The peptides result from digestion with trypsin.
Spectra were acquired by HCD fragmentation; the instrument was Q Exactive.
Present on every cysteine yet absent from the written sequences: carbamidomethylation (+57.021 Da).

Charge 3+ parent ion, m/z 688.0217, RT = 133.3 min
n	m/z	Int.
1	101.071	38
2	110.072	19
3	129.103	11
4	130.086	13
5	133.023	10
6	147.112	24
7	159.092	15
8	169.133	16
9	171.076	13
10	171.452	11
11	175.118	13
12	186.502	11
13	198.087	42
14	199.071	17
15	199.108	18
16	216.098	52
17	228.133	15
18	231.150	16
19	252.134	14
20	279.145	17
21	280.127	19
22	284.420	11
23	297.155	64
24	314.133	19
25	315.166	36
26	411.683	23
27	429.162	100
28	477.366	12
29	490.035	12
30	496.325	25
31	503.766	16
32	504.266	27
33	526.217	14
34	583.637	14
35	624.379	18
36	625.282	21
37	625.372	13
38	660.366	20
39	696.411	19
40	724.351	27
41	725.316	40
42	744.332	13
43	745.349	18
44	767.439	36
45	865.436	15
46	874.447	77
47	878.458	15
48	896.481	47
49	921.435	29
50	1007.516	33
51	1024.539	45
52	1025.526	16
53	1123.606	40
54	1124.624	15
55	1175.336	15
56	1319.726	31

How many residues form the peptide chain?
The peptide is 19 residues long.

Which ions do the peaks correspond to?
147.11 [y1 +K] | 496.33 [y4 +HVI] | 625.37 [y5 +E] | 696.41 [y6 +A] | 767.44 [y7 +A] | 896.48 [y8 +E] | 1024.54 [y9 +Q] | 1123.61 [y10 +V] | 1319.73 [y12 +PV] | 660.37 [y12 2+] | 874.45 [y16 2+] | 216.10 [b2 +QS] | 315.17 [b3 +V] | 129.10 [y1-H2O] | 130.09 [y1-NH3] | 878.46 [y8-H2O] | 1007.52 [y9-NH3] | 503.77 [y9-H2O 2+] | 504.27 [y9-NH3 2+] | 865.44 [y16-H2O 2+] | 198.09 [b2-H2O] | 199.07 [b2-NH3] | 297.16 [b3-H2O] | 725.32 [b7-H2O] | 921.44 [b9-H2O] | 101.07 [a1] | 199.11 [int. PT] | 228.13 [int. VQ] | 314.13 [int. PTD] | 429.16 [int. PTDD] | 526.22 [int. PTDDP] | 625.28 [int. PTDDPV] | 110.07 [immonium H]

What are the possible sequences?
QSVPTDDPVVQEAAEHVIK - 99%